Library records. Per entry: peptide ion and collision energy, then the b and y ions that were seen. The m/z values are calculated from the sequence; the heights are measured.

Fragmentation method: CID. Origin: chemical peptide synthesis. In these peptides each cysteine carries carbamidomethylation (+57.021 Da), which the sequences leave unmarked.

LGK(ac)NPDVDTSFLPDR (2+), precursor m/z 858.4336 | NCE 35
(341.218, 160) (b3)
(387.199, 480) (y3)
(455.261, 220) (b4)
(500.283, 240) (y4)
(535.262, 20) (b10++)
(631.307, 10) (y11++)
(647.351, 90) (y5)
(667.341, 50) (b6)
(688.328, 20) (y12++)
(734.383, 110) (y6)
(766.409, 80) (b7)
(773.381, 40) (y13++)
(801.892, 30) (y14++)
(835.431, 190) (y7)
(881.436, 80) (b8)
(950.458, 330) (y8)
(982.484, 40) (b9)
(1049.526, 140) (y9)
(1069.516, 30) (b10)
(1164.553, 60) (y10)
(1216.584, 110) (b11)
(1261.606, 999) (y11)
(1329.668, 380) (b12)
(1375.649, 280) (y12)
(1541.748, 40) (b14)

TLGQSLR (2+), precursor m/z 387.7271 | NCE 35
(175.119, 10) (y1)
(215.139, 330) (b2)
(272.160, 30) (b3)
(337.203, 20) (y6++)
(375.235, 50) (y3)
(400.219, 20) (b4)
(503.294, 30) (y4)
(560.315, 999) (y5)

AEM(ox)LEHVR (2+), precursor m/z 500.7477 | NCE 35
(175.119, 200) (y1)
(201.087, 100) (b2)
(274.187, 150) (y2)
(327.190, 70) (y5++)
(348.122, 220) (b3)
(364.158, 40) (b6++)
(400.708, 999) (y6++)
(411.246, 400) (y3)
(461.206, 130) (b4)
(465.229, 200) (y7++)
(540.289, 400) (y4)
(590.249, 90) (b5)
(653.373, 490) (y5)
(727.308, 200) (b6)
(800.408, 290) (y6)
(826.376, 220) (b7)

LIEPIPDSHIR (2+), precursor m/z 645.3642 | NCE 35
(227.175, 180) (b2)
(288.203, 20) (y2)
(356.218, 140) (b3)
(362.690, 50) (y6++)
(419.233, 20) (y7++)
(425.262, 20) (y3)
(453.271, 30) (b4)
(467.759, 320) (y8++)
(501.766, 10) (b9++)
(512.294, 80) (y4)
(532.280, 300) (y9++)
(558.308, 20) (b10++)
(566.355, 140) (b5)
(588.822, 90) (y10++)
(627.321, 230) (y5)
(724.374, 509) (y6)
(778.435, 20) (b7)
(837.458, 20) (y7)
(934.510, 999) (y8)
(1063.553, 120) (y9)
(1115.609, 30) (b10)

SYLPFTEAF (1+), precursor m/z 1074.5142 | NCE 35
(467.214, 20) (y4)
(608.308, 40) (b5)
(709.356, 60) (b6)
(711.335, 999) (y6)
(824.419, 240) (y7)
(838.398, 220) (b7)
(909.435, 420) (b8)

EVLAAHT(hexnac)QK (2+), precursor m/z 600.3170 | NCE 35
(229.118, 599) (b2)
(275.171, 110) (y2)
(311.171, 30) (b6++)
(342.202, 380) (b3)
(413.239, 270) (b4)
(429.719, 160) (y6++)
(484.277, 410) (b5)
(486.261, 849) (y7++)
(527.264, 110) (b8++)
(535.796, 480) (y8++)
(579.298, 749) (y3)
(621.336, 599) (b6)
(716.357, 999) (y4)
(787.394, 749) (y5)
(858.432, 619) (y6)
(925.463, 120) (b7)
(971.516, 250) (y7)
(1053.521, 150) (b8)
(1070.584, 20) (y8)

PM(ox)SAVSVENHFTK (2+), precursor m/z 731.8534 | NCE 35
(245.095, 303) (b2)
(248.160, 61) (y2)
(332.127, 136) (b3)
(395.229, 182) (y3)
(403.165, 318) (b4)
(481.241, 30) (y8++)
(502.233, 333) (b5)
(530.775, 45) (y9++)
(532.288, 166) (y4)
(534.743, 61) (b10++)
(566.293, 45) (y10++)
(589.265, 106) (b6)
(608.277, 151) (b11++)
(609.809, 303) (y11++)
(646.331, 288) (y5)
(658.801, 303) (b12++)
(683.327, 151) (y12++)
(688.333, 257) (b7)
(775.373, 363) (y6)
(817.376, 76) (b8)
(874.442, 242) (y7)
(931.419, 212) (b9)
(961.474, 999) (y8)
(1060.542, 454) (y9)
(1068.478, 121) (b10)
(1131.579, 197) (y10)
(1215.546, 166) (b11)
(1218.611, 681) (y11)
(1316.594, 106) (b12)
(1365.647, 15) (y12)

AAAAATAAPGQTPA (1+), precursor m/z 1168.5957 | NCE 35
(457.241, 10) (b6)
(528.278, 60) (b7)
(570.288, 999) (y6)
(599.315, 220) (b8)
(641.325, 240) (y7)
(696.367, 10) (b9)
(712.362, 30) (y8)
(813.410, 20) (y9)
(881.448, 250) (b11)
(884.447, 20) (y10)
(955.484, 30) (y11)
(982.495, 979) (b12)
(1026.521, 20) (y12)
(1079.548, 30) (b13)

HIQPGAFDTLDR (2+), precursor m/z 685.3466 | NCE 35
(251.150, 210) (b2)
(302.664, 50) (b6++)
(379.209, 100) (b3)
(496.246, 60) (y9++)
(504.278, 150) (y4)
(560.275, 20) (y10++)
(604.320, 20) (b6)
(619.305, 40) (y5)
(766.373, 60) (y6)
(837.410, 10) (y7)
(866.416, 100) (b8)
(894.432, 80) (y8)
(991.484, 999) (y9)
(1119.543, 470) (y10)
(1195.574, 50) (b11)
(1232.627, 50) (y11)

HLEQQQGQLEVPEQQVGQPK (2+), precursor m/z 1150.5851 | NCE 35
(429.246, 40) (y4)
(508.251, 10) (b4)
(528.314, 30) (y5)
(636.310, 30) (b5)
(656.373, 30) (y6)
(764.369, 60) (b6)
(768.904, 50) (y14++)
(784.431, 40) (y7)
(821.390, 30) (b7)
(913.474, 10) (y8)
(949.449, 90) (b8)
(1010.527, 999) (y9)
(1029.006, 20) (b18++)
(1062.533, 140) (b9)
(1077.532, 10) (b19++)
(1082.056, 10) (y19++)
(1109.595, 230) (y10)
(1191.575, 220) (b10)
(1238.638, 120) (y11)
(1290.644, 739) (b11)
(1351.722, 110) (y12)
(1479.780, 10) (y13)
(1516.739, 40) (b13)
(1536.802, 90) (y14)
(1644.798, 20) (b14)
(1664.860, 30) (y15)
(1772.856, 10) (b15)
(1792.919, 10) (y16)
(1871.925, 30) (b16)
(1920.977, 10) (y17)

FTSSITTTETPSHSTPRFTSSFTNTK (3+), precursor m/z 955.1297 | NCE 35
(423.187, 10) (b4)
(536.271, 30) (b5)
(610.320, 10) (y5)
(637.319, 20) (b6)
(643.330, 50) (y11++)
(693.854, 50) (y12++)
(737.370, 70) (y13++)
(738.367, 30) (b7)
(739.344, 10) (b14++)
(784.384, 20) (y7)
(805.900, 40) (y14++)
(838.394, 10) (b16++)
(839.415, 40) (b8)
(849.416, 70) (y15++)
(885.431, 40) (y8)
(897.942, 370) (y16++)
(916.445, 40) (b17++)
(948.466, 20) (y17++)
(968.457, 10) (b9)
(1012.987, 280) (y18++)
(1032.500, 20) (y9)
(1040.503, 40) (b19++)
(1063.511, 410) (y19++)
(1069.505, 30) (b10)
(1114.035, 380) (y20++)
(1127.535, 10) (b21++)
(1164.559, 999) (y21++)
(1166.558, 20) (b11)
(1221.101, 110) (y22++)
(1251.593, 20) (b23++)
(1264.617, 60) (y23++)
(1285.654, 20) (y11)
(1308.133, 160) (y24++)
(1308.614, 70) (b24++)
(1390.649, 10) (b13)
(1477.681, 10) (b14)
(1578.728, 10) (b15)

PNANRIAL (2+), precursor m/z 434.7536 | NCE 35
(132.102, 80) (y1)
(203.139, 80) (y2)
(212.103, 220) (b2)
(236.666, 20) (y4++)
(277.146, 110) (b5++)
(283.140, 70) (b3)
(293.687, 40) (y5++)
(329.206, 20) (y6++)
(333.688, 140) (b6++)
(369.206, 999) (b7++)
(386.227, 50) (y7++)
(397.183, 170) (b4)
(472.324, 70) (y4)
(553.284, 90) (b5)
(586.367, 210) (y5)
(657.404, 460) (y6)
(666.368, 110) (b6)
(737.405, 170) (b7)
(771.447, 220) (y7)

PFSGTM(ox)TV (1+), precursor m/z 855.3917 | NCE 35
(332.160, 175) (b3)
(366.169, 125) (y3)
(389.182, 175) (b4)
(467.217, 125) (y4)
(490.230, 524) (b5)
(524.238, 125) (y5)
(611.271, 999) (y6)
(637.265, 699) (b6)
(738.313, 549) (b7)
(758.339, 225) (y7)